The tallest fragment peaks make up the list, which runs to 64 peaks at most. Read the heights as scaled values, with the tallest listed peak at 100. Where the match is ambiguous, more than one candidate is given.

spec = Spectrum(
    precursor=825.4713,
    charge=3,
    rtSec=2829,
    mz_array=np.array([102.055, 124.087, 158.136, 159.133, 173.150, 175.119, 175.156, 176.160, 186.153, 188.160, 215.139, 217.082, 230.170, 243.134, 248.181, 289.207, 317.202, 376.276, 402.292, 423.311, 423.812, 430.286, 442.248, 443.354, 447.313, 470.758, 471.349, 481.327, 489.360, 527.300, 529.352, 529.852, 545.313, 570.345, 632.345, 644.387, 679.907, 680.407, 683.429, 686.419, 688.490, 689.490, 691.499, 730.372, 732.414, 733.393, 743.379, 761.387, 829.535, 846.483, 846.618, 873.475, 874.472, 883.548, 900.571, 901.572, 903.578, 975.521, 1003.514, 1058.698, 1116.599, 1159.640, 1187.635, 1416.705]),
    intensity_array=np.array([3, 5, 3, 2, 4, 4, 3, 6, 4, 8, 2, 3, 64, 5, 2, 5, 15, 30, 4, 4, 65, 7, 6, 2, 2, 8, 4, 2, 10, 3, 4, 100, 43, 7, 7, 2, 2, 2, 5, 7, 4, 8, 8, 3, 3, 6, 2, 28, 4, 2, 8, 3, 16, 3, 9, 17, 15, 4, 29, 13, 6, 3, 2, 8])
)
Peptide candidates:
1. (+229.16)-SLDSELEIANDPDK(+229.16)IK(+229.16) (prob. 99%)
Modifications: a TMT 6/10/11-plex tag on the N-terminus, a TMT 6/10/11-plex tag on K14 and a TMT 6/10/11-plex tag on K16 | Theoretical neutral mass: 2473.3884 Da | Backbone bonds with an ion: 14 of 15 | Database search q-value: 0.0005 | Species: Mus musculus | Precursor neutral mass: 2473.392 Da | Order not fixed by the main ion series: N10-D11
Labelled peaks: y(1) 376.276 | y(2) 489.360 | y(3) 846.618 | y(3)²⁺ 423.812 | y(4)²⁺ 481.327 | y(5) 1058.698 | y(5)²⁺ 529.852 | y(7)²⁺ 644.387 | y(8)²⁺ 679.907 | b(1) 317.202 | b(2) 430.286 | b(3) 545.313 | b(4) 632.345 | b(5) 761.387 | b(6) 874.472 | b(7) 1003.514 | b(8) 1116.599 | b(9) 1187.635 | b(11) 1416.705 | y(2)-H2O 471.349 | b(3)-H2O 527.300 | b(5)-H2O 743.379 | a(1) 289.207 | a(2) 402.292 | a(5) 733.393 | a(6) 846.483 | a(7) 975.521 | a(9) 1159.640 | internal EL-CO 215.139 | internal SE 217.082 | internal EL 243.134 | internal PDK(+229.16) 570.345 | internal PDK(+229.16)I 683.429 | imm. E 102.055 | intact tag 230.170 | y(8)²⁺ isotope 680.407

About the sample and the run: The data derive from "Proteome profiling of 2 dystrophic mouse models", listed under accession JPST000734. Sampled organism(s): Mus musculus. Experimental condition: strain: C57BL/6 background; material: tibialis anterior muscle; health: mixed: healthy and Duchenne muscular dystrophy models; time: 80 weeks of age; multiplexed genotypes: wild type, mdx, mdx52 (3 mice each); fraction: IEF fraction 24. Digestion: trypsin. Mass spectrometer Q Exactive, fragmentation HCD.